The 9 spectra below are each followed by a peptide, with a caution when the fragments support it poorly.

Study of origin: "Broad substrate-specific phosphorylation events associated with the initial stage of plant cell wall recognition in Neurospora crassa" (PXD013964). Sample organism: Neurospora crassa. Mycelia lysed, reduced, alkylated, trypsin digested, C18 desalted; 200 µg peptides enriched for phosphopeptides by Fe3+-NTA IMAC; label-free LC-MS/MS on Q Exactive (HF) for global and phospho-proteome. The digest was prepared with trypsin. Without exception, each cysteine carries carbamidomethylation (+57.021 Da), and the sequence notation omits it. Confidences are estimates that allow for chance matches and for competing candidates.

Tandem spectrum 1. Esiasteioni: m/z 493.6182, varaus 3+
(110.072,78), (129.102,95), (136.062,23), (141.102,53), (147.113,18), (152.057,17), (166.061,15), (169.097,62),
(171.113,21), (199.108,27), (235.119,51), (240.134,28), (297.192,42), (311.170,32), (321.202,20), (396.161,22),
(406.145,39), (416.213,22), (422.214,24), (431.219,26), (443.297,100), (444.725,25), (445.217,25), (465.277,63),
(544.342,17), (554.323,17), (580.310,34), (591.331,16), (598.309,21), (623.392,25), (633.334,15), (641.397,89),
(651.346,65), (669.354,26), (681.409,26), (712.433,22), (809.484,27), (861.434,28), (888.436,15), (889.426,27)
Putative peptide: ETKPAAAPAPTPAKK isolated at M+1
ID confidence: 0.99
Other candidates: -
PTMs: none; Molecular formula: C66H112N18O20
Annotation: 147.113 = y1; 443.297 = y4; 544.342 = y5; 641.397 = y6; 321.202 = y6²⁺; 712.433 = y7; 809.484 = y8; 669.354 = b7; 129.102 = y1-H2O; 623.392 = y6-H2O; 580.310 = b6-H2O; 651.346 = b7-H2O; 240.134 = PAA internal; 297.192 = KPA internal; 311.170 = PAAA internal

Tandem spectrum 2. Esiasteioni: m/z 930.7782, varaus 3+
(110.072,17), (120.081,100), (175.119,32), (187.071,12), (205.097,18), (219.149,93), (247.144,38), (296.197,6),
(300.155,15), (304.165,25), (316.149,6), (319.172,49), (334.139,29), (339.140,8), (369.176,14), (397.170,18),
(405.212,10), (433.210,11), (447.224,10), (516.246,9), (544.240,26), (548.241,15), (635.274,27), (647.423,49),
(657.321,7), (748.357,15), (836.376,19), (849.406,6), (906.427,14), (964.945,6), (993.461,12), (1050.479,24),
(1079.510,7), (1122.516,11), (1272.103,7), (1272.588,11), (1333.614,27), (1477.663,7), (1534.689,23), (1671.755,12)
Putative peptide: VFGELSDLSAVHGGSPWGSGTLSGGDGSR isolated at M+1
ID confidence: 0.99
Other candidates: -
PTMs: none; Molecular formula: C119H181N35O43
Annotation: 175.119 = y1; 319.172 = y3; 548.241 = y6; 635.274 = y7; 849.406 = y9; 906.427 = y10; 993.461 = y11; 1050.479 = y12; 1333.614 = y14; 1477.663 = y16; 1534.689 = y17; 1671.755 = y18; 836.376 = y18²⁺; 964.945 = y21²⁺; 1122.516 = y24²⁺; 247.144 = b2; 304.165 = b3; 433.210 = b4; 748.357 = b7; 219.149 = a2; 405.212 = a4; 187.071 = GE internal; 205.097 = FG internal; 300.155 = GEL internal; 316.149 = LSD internal; 334.139 = FGE internal; 339.140 = HGGS internal; 447.224 = FGEL internal; 110.072 = imm H; 120.081 = imm F

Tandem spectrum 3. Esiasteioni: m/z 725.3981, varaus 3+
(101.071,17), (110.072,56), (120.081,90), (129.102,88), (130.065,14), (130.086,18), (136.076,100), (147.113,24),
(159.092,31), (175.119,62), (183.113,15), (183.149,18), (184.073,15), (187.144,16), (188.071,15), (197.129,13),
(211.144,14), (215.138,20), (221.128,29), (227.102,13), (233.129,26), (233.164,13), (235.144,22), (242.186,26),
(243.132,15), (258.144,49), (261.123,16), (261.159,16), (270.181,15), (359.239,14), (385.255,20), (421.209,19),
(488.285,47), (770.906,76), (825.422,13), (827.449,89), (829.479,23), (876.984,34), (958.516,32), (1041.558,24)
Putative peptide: SGIYVIGATNRPDIIDEAIR isolated at M+1
ID confidence: 0.90
Other candidates: -
PTMs: none; Molecular formula: C95H157N27O31
Annotation: 175.119 = y1; 359.239 = y3; 488.285 = y4; 829.479 = y7; 1041.558 = y9; 770.906 = y14²⁺; 827.449 = y15²⁺; 876.984 = y16²⁺; 958.516 = y17²⁺; 258.144 = b3; 421.209 = b4; 270.181 = VIG internal; 136.076 = imm Y

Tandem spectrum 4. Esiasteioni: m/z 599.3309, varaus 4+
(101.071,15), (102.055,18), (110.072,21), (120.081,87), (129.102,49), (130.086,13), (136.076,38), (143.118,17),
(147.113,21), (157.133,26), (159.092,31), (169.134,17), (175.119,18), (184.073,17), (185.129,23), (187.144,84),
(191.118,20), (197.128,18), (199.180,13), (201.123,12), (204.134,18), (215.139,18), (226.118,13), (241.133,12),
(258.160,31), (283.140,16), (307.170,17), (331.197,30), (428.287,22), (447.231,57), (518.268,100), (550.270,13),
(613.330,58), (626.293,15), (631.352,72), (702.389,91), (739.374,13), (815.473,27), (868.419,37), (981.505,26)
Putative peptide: AFMLNHGSQLVAALLTIPGQPSK isolated at M+1
ID confidence: 0.60
Other candidates: another sequence or form (0.40)
Annotation: 147.113 = y1; 331.197 = y3; 613.330 = y6; 307.170 = y6²⁺; 550.270 = b10²⁺; 129.102 = y1-H2O; 130.086 = y1-NH3; 191.118 = a2; 283.140 = PGQ internal; 101.071 = imm Q; 110.072 = imm H; 120.081 = imm F

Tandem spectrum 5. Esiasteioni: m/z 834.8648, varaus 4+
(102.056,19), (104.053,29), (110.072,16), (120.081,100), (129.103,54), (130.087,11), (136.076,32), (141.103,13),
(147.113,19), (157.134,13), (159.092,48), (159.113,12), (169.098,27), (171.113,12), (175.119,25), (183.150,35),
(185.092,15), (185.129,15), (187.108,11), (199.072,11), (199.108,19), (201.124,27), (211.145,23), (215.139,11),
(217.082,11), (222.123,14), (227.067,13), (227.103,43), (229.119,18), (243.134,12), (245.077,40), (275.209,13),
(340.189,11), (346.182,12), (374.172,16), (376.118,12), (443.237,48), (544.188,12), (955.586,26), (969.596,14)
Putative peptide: EDMWY(ph)GSTTSTFCGTPEFMAPEILLDKK isolated at M+2
ID confidence: 0.15
Other candidates: EDMWYGSTTSTFCGT(ph)PEFMAPEILLDKK isolated at M+2 (0.15); EDMWYGS(ph)TTSTFCGTPEFMAPEILLDKK isolated at M+2 (0.05); EDMWYGSTTS(ph)TFCGTPEFMAPEILLDKK isolated at M+2 (0.05); another sequence or form (0.60)
Annotation (best match): 147.113 = y1; 275.209 = y2; 955.586 = y8; 245.077 = b2; 376.118 = b3; 129.103 = y1-H2O; 130.087 = y1-NH3; 187.108 = y3-NH3²⁺; 227.067 = b2-H2O; 544.188 = b4-H2O; 102.056 = a1; 217.082 = a2; 141.103 = AP-CO internal; 169.098 = AP internal; 171.113 = TP-CO internal; 199.108 = TP internal; 201.124 = LD-CO internal; 215.139 = EI-CO internal; 227.103 = PE internal; 229.119 = LD internal; 243.134 = EI internal; 340.189 = PEI internal; 374.172 = PEF internal; 104.053 = imm M; 120.081 = imm F; 136.076 = imm Y; 159.092 = imm W

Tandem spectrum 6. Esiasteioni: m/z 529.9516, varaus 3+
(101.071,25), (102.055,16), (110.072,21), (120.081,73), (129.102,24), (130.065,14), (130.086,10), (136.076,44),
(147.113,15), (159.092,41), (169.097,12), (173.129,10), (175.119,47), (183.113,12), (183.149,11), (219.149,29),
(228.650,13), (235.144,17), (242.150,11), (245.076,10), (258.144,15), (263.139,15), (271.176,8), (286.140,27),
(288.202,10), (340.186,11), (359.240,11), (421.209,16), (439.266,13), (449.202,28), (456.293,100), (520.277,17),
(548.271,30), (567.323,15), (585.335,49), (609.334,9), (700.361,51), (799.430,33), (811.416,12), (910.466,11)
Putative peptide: N(deam)GIYVIQVDEPALR
ID confidence: 0.98
Other candidates: -
PTMs: deamidation on N1; Molecular formula: C71H114N18O23
Annotation: 175.119 = y1; 288.202 = y2; 359.240 = y3; 456.293 = y4; 228.650 = y4²⁺; 585.335 = y5; 700.361 = y6; 799.430 = y7; 286.140 = b3; 449.202 = b4; 548.271 = b5; 271.176 = y2-NH3; 439.266 = y4-NH3; 567.323 = y5-H2O; 910.466 = y8-NH3; 258.144 = a3; 421.209 = a4; 520.277 = a5; 169.097 = PA internal; 235.144 = YV-CO internal; 242.150 = IQ internal; 245.076 = DE internal; 263.139 = YV internal; 101.071 = imm Q; 102.055 = imm E; 136.076 = imm Y

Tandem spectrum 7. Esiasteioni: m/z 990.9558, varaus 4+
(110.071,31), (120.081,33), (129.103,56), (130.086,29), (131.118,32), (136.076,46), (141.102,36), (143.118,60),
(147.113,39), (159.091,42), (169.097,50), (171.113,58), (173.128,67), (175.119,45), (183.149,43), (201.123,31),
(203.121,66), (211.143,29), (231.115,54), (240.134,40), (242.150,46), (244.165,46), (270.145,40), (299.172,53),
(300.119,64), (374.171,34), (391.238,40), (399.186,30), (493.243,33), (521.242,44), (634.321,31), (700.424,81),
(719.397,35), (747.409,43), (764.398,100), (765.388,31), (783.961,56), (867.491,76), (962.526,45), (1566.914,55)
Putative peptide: MVLSGEGSDEIFGGYLYFHGAPNKEEFHEECVRR isolated at M+1
ID confidence: 0.40
Other candidates: MVLSGEGSDEIFGGYLYFHGAPN(deam)KEEFHEECVRR (0.20); another sequence or form (0.40)
Annotation (best match): 175.119 = y1; 493.243 = y7²⁺; 231.115 = b2; 203.121 = a2; 110.071 = imm H; 120.081 = imm F; 136.076 = imm Y

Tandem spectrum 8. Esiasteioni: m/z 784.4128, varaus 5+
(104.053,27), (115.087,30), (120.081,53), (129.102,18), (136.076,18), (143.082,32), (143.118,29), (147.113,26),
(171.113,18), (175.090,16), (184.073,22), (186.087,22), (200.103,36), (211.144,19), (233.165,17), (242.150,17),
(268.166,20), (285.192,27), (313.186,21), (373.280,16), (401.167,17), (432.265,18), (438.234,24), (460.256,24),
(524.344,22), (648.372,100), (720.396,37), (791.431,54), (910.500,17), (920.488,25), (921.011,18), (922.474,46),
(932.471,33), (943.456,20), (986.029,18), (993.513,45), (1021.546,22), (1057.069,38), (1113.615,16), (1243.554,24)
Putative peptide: AAGLFISTAGLGGGQESTAIAAMSTLAHHGIIYVPLGYAK isolated at M+3
ID confidence: 0.65
Other candidates: AAGLFISTAGLGGGQ(deam)ESTAIAAMSTLAHHGIIYVPLGYAK isolated at M+2 (0.25)
Annotation (best match): 147.113 = y1; 438.234 = y4; 648.372 = y6; 910.500 = y8; 986.029 = y18²⁺; 1021.546 = y19²⁺; 1057.069 = y20²⁺; 1113.615 = y21²⁺; 143.082 = b2; 200.103 = b3; 313.186 = b4; 460.256 = b5; 129.102 = y1-H2O; 115.087 = a2; 285.192 = a4; 143.118 = GL-CO internal; 171.113 = GL internal; 186.087 = GQ internal; 211.144 = PL internal; 242.150 = AGL internal; 268.166 = PLG internal; 104.053 = imm M; 120.081 = imm F; 136.076 = imm Y

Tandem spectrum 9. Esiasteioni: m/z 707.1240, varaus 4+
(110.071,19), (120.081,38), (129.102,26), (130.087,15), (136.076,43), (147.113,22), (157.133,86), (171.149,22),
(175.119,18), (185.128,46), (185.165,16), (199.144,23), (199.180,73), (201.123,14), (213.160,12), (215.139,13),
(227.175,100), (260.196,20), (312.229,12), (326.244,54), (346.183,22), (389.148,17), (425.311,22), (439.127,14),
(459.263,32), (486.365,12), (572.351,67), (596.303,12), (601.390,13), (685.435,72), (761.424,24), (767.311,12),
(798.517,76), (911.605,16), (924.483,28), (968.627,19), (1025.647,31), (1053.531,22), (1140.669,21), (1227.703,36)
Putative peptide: LLVVIGPCSIHDPNAALEYCDLLLK isolated at M+2
ID confidence: 0.60
Other candidates: LLVVIGPCSIHDPN(deam)AALEYCDLLLK isolated at M+1 (0.30)
Annotation (best match): 147.113 = y1; 260.196 = y2; 486.365 = y4; 601.390 = y5; 761.424 = y6; 924.483 = y7; 1053.531 = y8; 227.175 = b2; 326.244 = b3; 425.311 = b4; 129.102 = y1-H2O; 130.087 = y1-NH3; 199.180 = a2; 312.229 = LVV internal; 389.148 = CDL internal; 439.127 = YCD internal; 596.303 = PNAALE internal; 110.071 = imm H; 136.076 = imm Y